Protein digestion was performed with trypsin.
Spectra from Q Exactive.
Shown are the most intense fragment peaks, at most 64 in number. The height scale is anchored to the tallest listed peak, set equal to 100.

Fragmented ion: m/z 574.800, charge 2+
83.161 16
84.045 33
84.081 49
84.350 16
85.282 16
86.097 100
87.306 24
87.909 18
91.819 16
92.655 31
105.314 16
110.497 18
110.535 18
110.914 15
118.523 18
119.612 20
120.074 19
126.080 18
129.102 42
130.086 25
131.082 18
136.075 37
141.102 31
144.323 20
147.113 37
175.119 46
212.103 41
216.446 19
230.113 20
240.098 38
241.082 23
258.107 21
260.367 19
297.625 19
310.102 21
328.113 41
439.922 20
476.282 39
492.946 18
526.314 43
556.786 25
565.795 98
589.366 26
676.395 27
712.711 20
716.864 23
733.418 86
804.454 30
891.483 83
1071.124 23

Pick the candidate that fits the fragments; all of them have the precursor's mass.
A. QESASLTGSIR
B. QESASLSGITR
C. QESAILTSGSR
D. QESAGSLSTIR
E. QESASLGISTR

Candidate D: QESAGSLSTIR.

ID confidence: very high
Peak annotations: 86.097 -> imm(L/I), 565.795 -> p-H2O++, 733.418 -> y7, 891.483 -> y9, 175.119 -> y1, 328.113 -> b3-NH3, 476.282 -> y4, 240.098 -> b2-H2O, 84.045 -> imm(E-H2O), 804.454 -> y8, 676.395 -> y6, 589.366 -> y5, 241.082 -> b2-NH3, 258.107 -> b2, 230.113 -> a2